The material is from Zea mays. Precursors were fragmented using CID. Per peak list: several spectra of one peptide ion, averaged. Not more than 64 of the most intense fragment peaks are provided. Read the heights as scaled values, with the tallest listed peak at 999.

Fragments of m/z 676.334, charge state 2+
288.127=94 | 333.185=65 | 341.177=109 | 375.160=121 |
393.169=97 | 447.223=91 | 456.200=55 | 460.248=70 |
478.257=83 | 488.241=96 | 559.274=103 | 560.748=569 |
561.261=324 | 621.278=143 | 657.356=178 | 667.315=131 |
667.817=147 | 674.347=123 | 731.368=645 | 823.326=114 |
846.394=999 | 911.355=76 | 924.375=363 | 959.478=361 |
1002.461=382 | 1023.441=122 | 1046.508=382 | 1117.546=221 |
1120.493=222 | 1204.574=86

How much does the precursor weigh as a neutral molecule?
1350.653 Da, i.e. (m/z − 1.00728) × 2.

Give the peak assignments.
y3 +ASR (333.19), y4 +N (447.22), y5 +N (561.26), y6 +L (674.35), y7 +G (731.37), y8 +D (846.39), y9 +L (959.48), y10 +S (1046.51), y11 +A (1117.55), y11++ (559.27), y12 +S (1204.57), b4 (393.17), b6 +LD (621.28), b3-H2O (288.13), b4-H2O (375.16), b5-H2O (488.24), precursor-H2O++ (667.32), precursor-NH3++ (667.82)

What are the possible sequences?
#1 FSASLDGLNNASR (0.99)

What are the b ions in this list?
b4 and b6.

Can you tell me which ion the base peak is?
The signal at m/z 846.394 is annotated y8: the last 8 residues (DGLNNASR), charge 1+.